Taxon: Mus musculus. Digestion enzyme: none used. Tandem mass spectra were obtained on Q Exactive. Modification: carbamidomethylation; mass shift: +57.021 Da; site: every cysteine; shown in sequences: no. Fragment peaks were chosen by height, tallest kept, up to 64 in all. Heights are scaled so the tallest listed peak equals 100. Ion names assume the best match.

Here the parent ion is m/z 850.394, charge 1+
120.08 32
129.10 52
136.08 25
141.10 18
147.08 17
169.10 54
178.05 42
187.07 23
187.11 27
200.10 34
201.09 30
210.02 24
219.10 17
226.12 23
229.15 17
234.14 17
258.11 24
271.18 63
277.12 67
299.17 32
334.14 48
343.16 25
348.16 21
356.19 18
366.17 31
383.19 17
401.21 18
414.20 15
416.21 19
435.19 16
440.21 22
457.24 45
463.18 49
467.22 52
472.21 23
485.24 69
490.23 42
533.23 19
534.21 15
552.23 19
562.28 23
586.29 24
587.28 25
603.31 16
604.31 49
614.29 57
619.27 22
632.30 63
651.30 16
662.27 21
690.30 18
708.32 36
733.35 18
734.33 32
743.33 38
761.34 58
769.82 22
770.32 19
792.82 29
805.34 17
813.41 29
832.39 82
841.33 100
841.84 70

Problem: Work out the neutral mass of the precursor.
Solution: The value is 849.387 Da, the product of (m/z − 1.00728) and 1.

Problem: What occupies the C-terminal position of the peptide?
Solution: Alanine [A].

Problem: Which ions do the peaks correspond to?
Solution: y_2+ 219.10, y_3+ 366.17, y_5+ 552.23, y_6+ 651.30, y_7+ 708.32, b_3+ 200.10, b_4+ 299.17, b_5+ 356.19, b_6+ 485.24, b_7+ 632.30, b_8+ 761.34, y_2-H2O+ 201.09, y_3-H2O+ 348.16, y_5-H2O+ 534.21, y_7-H2O+ 690.30, b_6-H2O+ 467.22, b_7-H2O+ 614.29, b_8-H2O+ 743.33, a_4+ 271.18, a_6+ 457.24, a_7+ 604.31, a_8+ 733.35, prec-H2O+ 832.39, internal-GEF 334.14, internal-GVGE 343.16, internal-GEFE 463.18, F immonium 120.08

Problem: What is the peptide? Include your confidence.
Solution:
1. AAGVGEFEA: 0.99

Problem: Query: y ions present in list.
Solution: y2, y3, y5, y6 and y7.

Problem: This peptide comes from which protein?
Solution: Elongation factor 1-alpha 1 (Eef1a1, P10126), residues 117 to 125 (other genes whose proteins hold it: 1).

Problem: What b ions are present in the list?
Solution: b3, b4, b5, b6, b7 and b8.

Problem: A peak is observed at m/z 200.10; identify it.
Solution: For m/z 200.10, the assignment is b_3+: the first 3 residues (AAG), charge 1+.